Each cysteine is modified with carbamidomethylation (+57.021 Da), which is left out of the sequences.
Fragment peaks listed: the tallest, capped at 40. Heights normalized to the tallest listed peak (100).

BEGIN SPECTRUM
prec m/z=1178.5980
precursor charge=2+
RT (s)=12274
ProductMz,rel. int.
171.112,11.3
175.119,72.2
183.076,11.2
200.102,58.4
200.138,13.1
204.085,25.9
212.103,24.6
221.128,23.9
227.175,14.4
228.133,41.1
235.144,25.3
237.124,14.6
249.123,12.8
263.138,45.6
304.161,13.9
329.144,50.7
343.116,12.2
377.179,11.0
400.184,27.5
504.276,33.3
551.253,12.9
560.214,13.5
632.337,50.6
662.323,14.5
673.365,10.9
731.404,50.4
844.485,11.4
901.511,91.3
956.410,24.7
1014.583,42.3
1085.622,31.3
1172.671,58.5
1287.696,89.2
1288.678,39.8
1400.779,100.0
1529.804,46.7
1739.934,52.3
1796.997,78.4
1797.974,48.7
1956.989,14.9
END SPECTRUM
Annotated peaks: 175.119: y1 +R, 304.161: y2 +E, 504.276: y4 +SL, 632.337: y5 +Q, 731.404: y6 +V, 844.485: y7 +L, 901.511: y8 +G, 1014.583: y9 +L, 1085.622: y10 +A, 1172.671: y11 +S, 1287.696: y12 +D, 1400.779: y13 +I, 1529.804: y14 +E, 1739.934: y16 +PL, 1796.997: y17 +G, 1956.989: y18 +C, 200.102: b2 +AQ, 329.144: b3 +E, 400.184: b4 +A, 560.214: b5 +C, 956.410: b9, 183.076: b2-NH3, 171.112: internal-LG, 200.138: internal-VQ-CO, 228.133: internal-VQ
Proposed peptides:
- AQEACGPLEIDSALGLVQSLER (confidence 0.99)
Modified residues: only the fixed ones
Precursor mass error: +3.1 ppm
Intensity explained: 76%
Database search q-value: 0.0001
Source protein: Talin 1 (TLN1, H0YUF7)
Organism: Taeniopygia guttata
Precursor neutral mass: 2355.181 Da
Order not fixed by the main ion series: A1-Q2, P7-L8, S19-L20

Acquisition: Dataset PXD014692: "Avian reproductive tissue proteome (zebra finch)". Taxonomy: Taeniopygia guttata. Sample details: run type: fraction series; extract: RIPA buffer protein extract, SDS-PAGE in-gel tryptic digest. Digestion: trypsin. The spectra come from Q Exactive, and fragmentation was by HCD.